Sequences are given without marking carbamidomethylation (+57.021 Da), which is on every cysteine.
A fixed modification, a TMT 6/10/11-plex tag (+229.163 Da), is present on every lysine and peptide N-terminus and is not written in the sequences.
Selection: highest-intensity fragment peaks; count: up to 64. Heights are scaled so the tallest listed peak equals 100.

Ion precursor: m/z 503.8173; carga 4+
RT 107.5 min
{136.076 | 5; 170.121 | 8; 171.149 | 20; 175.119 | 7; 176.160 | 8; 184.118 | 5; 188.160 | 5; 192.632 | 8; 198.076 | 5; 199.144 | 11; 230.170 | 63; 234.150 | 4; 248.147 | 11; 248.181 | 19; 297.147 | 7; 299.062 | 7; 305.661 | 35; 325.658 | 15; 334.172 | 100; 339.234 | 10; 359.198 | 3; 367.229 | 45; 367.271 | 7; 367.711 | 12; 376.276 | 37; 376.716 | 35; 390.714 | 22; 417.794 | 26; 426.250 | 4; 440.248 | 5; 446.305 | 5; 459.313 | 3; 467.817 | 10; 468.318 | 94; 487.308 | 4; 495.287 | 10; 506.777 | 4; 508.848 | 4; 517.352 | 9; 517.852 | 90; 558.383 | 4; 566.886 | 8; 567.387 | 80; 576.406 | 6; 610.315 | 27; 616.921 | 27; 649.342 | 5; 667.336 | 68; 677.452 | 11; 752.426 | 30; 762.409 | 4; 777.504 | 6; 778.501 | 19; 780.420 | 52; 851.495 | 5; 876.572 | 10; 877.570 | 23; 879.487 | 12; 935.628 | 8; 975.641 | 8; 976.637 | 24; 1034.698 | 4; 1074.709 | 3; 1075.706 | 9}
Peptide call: HQDGLVVVTTKK
Posterior probability: 99%
Lower-ranked matches: none
PTMs: only the fixed ones
Molecular formula: C82[13C]12H161N20[15N]3O24
Monoisotopic mass: 2011.2398 Da
From protein: Mucin-5AC (MUC5AC, P98088)
Protein positions: 5485-5496
Neutral mass: 2011.240 Da
Annotation: 171.149 int VV-CO; 184.118 b1²⁺; 199.144 int VV; 230.170 cleaved tag; 248.147 b2²⁺; 297.147 b3-NH3²⁺; 305.661 b3²⁺; 325.658 b4-NH3²⁺; 334.172 b4²⁺; 339.234 a1; 367.229 b1; 367.271 y2²⁺; 376.276 y1; 390.714 b5²⁺; 417.794 y3²⁺; 440.248 b6²⁺; 459.313 y4-H2O²⁺; 468.318 y4²⁺; 495.287 b2; 508.848 y5-H2O²⁺; 517.852 y5²⁺; 558.383 y6-H2O²⁺; 567.387 y6²⁺; 610.315 b3; 616.921 y7²⁺; 667.336 b4; 752.426 a5; 762.409 b5-H2O; 780.420 b5; 851.495 a6; 879.487 b6; 935.628 y4; 1034.698 y5

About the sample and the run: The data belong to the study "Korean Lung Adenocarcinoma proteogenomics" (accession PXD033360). Origin (species): Homo sapiens. Recorded for this sample: material: lung tissue; clinical group: never-smoker lung adenocarcinoma without EGFR or ALK alteration; extract: tryptic peptides, high-pH reversed-phase fraction, global proteome; fraction: 12. Enzyme: trypsin. The spectra come from Q Exactive, and fragmentation was by HCD.